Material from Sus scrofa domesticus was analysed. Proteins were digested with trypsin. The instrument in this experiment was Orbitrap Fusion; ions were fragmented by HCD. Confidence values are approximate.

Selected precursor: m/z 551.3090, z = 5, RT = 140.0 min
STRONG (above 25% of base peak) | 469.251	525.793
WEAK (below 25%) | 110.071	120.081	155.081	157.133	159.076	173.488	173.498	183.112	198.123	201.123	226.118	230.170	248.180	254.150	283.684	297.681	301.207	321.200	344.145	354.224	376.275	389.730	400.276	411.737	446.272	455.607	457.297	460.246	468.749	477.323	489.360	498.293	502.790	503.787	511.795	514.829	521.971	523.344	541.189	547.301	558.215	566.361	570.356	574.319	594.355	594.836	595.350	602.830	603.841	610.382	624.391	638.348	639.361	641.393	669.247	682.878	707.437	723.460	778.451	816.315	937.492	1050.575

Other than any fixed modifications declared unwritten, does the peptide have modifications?
Yes, namely a TMT 6/10/11-plex tag on the N-terminus, carbamidomethylation on H21 and a TMT 6/10/11-plex tag on K22.

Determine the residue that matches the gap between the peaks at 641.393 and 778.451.
Gap of 137.058 observed, consistent with residue mass 137.059 for histidine (H).

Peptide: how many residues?
22 residues long.

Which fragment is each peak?
376.275 (y1 +K(+229.16)); 570.356 (y2 +H(+57.02)); 641.393 (y3 +A); 321.200 (y3^2); 778.451 (y4 +H); 389.730 (y4^2); 446.272 (y5^2 +L); 503.787 (y6^2 +D); 547.301 (y7^2 +S); 603.841 (y8^2 +L); 639.361 (y9^2 +A); 682.878 (y10^2 +S); 301.207 (b1 +(+229.16)-A); 400.276 (b2 +V); 457.297 (b3 +G); 594.355 (b4 +H); 297.681 (b4^2); 707.437 (b5 +L); 354.224 (b5^2); 411.737 (b6^2 +D); 937.492 (b7 +D); 469.251 (b7^2); 1050.575 (b8 +L); 525.793 (b8^2); 574.319 (b9^2 +P); 602.830 (b10^2 +G); 638.348 (b11^2 +A); 594.836 (y8-18^2); 460.246 (b7-18^2); 566.361 (a4); 155.081 (int. PG); 159.076 (int. SA); 183.112 (int. LS-18); 201.123 (int. LS); 226.118 (int. PGA); 344.145 (int. LDD); 110.071 (immonium H); 230.170 (cleaved tag)

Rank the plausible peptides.
(+229.16)-AVGHLDDLPGALSALSDLHAH(+57.02)K(+229.16) - 0.90

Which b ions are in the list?
b1, b2, b3, b4, b5, b6, b7, b8, b9, b10 and b11.

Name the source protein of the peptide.
Hemoglobin subunit alpha (HBA, P01965), residues 69 to 90; the same sequence is also encoded elsewhere (other genes: 4).

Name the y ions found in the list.
y1, y2, y3, y4, y5, y6, y7, y8, y9 and y10.

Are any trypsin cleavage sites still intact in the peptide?
No missed sites.